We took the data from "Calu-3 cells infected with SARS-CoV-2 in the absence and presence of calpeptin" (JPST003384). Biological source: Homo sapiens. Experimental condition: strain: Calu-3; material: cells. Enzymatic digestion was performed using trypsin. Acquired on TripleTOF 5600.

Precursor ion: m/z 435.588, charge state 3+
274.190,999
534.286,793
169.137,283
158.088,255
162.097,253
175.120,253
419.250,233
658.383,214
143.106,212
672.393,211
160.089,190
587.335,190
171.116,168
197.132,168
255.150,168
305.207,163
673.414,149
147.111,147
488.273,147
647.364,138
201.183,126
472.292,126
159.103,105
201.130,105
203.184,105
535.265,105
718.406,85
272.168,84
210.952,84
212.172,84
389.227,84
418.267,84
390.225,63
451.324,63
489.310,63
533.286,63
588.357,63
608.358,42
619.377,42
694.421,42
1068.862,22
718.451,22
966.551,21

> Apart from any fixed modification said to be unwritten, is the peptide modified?
Yes, an iTRAQ 8-plex tag on the N-terminus.

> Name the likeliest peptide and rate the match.
[iTRAQ8plex]-NDLAVVDVR [99%]

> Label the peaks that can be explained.
  175.120 y1
  274.190 y2
  658.383 y6
  419.250 b1
  534.286 b2
  647.364 b3
  718.406 b4
  619.377 a3